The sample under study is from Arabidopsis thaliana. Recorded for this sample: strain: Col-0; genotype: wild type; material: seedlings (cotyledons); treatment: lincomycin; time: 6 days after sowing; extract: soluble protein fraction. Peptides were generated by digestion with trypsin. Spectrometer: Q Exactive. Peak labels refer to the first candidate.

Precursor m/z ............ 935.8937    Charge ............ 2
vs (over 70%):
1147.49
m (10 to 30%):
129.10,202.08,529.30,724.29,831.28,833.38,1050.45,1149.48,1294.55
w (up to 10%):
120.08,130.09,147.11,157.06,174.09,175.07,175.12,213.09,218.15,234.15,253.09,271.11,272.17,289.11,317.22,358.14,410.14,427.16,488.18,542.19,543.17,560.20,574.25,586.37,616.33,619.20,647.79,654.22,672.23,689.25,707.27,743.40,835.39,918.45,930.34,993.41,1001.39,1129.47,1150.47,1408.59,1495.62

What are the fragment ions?
immonium F 120.08
y1-H2O 129.10
y1-NH3 130.09
y1 147.11
internal SS-H2O 157.06
a2 174.09
internal SS 175.07
b2 202.08
internal PD 213.09
y2 218.15
b3-H2O 271.11
b3 289.11
y3 317.22
b4-H2O 358.14
y5 529.30
b6-NH3 560.20
y11++ 574.25
y6 616.33
internal PGC(cam)GC(cam)S 619.20
y12++ 647.79
b7-NH3 707.27
b7 724.29
y8 833.38
y9 993.41
y10 1050.45
y11-H2O 1129.47
y11 1147.49
y12 1294.55
y13 1408.59
y14 1495.62

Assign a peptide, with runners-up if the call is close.
NSSSSNFPGC(cam)GC(cam)SPDVAK [confident]

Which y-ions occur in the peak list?
y1, y2, y3, y5, y6, y8, y9, y10, y11, y12, y13 and y14.

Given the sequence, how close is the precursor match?
Theoretical m/z = 935.8884, thus error = +5.7 ppm.

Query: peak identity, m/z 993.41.
m/z: 993.41 | Ion: y9 | Description: the last 9 residues (CGCSPDVAK), charge 1+